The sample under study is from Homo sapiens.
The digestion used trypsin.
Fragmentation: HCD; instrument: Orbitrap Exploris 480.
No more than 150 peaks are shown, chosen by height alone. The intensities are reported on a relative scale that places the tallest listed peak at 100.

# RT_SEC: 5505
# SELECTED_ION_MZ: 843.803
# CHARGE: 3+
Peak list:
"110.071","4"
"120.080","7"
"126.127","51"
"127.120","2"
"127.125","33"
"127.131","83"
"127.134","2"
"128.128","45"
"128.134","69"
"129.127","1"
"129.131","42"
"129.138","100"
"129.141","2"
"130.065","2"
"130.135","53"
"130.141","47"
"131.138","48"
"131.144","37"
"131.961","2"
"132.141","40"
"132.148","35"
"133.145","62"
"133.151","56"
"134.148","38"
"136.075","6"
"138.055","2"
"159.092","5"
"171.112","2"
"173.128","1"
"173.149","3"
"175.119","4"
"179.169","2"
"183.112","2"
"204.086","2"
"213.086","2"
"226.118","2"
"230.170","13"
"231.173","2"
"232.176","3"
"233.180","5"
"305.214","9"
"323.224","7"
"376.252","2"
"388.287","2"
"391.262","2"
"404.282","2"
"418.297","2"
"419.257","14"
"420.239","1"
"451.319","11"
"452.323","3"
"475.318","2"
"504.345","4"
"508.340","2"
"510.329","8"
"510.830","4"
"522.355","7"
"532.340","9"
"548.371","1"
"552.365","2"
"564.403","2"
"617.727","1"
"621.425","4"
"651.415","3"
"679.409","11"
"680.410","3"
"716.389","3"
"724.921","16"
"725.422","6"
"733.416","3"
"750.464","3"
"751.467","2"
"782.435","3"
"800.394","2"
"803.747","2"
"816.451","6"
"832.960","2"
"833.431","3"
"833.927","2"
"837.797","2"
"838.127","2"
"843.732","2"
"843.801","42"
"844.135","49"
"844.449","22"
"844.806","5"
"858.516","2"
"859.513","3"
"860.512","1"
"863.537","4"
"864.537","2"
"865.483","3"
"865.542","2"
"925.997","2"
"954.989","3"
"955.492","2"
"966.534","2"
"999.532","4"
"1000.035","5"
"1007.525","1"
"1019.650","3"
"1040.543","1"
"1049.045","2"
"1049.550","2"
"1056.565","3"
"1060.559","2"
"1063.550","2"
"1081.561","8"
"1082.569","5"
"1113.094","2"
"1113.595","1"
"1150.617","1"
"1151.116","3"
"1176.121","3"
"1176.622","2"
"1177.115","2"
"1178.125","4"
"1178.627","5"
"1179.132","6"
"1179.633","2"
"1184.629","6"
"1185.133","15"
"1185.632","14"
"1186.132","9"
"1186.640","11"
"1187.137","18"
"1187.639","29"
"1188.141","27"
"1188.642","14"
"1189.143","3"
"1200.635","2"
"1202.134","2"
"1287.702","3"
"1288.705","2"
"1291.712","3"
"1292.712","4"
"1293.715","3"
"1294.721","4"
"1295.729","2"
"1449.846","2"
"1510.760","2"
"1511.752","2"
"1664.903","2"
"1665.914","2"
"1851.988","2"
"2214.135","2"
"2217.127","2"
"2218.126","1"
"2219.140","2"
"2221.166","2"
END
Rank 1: [TMTpro]-NIFWTDSNLDRIEVAK[TMTpro], 0.99
Modifications: a TMTpro tag on the N-terminus and a TMTpro tag on K16 | Theoretical neutral mass: 2528.3884 Da | Share of listed intensity explained: 75% | Bonds covered: 11 of 15 | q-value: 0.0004 | Source protein: Nidogen-1 (NID1, P14543) | Organism: Homo sapiens | Precursor neutral mass: 2528.387 Da | Order not shown by the fragments: S7-D10, R11-I12
Matched peaks: 129.138 tag reporter, 127.131 tag reporter, 128.134 tag reporter, 133.145 tag reporter, 133.151 tag reporter, 130.135 tag reporter, 126.127 tag reporter, 844.135 p 3+ iso1, 131.138 tag reporter, 130.141 tag reporter, 128.128 tag reporter, 129.131 tag reporter, 843.801 p 3+, 132.141 tag reporter, 134.148 tag reporter, 131.144 tag reporter, 132.148 tag reporter, 127.125 tag reporter, 724.921 y10 2+, 419.257 b1, 451.319 y1, 679.409 b3, 532.340 b2, 305.214 whole tag, 510.329 y6 2+, 1081.561 b6, 120.080 imm. F, 522.355 y2, 725.422 y10 2+ iso1, 1000.035 y14 2+ iso1, 159.092 imm. W, 1082.569 b6 iso1, 621.425 y3, 999.532 y14 2+, 510.830 y6 2+ iso1, 504.345 a2, 1019.650 y6, 865.483 b4, 954.989 b13 2+, 680.410 b3 iso1, 651.415 a3, 750.464 y4, 452.323 y1 iso1, 782.435 y11 2+, 129.141 tag reporter, 838.127 p-H2O 3+ iso1, 966.534 b5, 1664.903 y12, 391.262 a1, 1665.914 y12 iso1, 751.467 y4 iso1, 127.134 tag reporter, 925.997 y13 2+, 832.960 y12 2+, 955.492 b13 2+ iso1, 127.120 tag reporter, 1063.550 b6-H2O, 837.797 p-H2O 3+, 129.127 tag reporter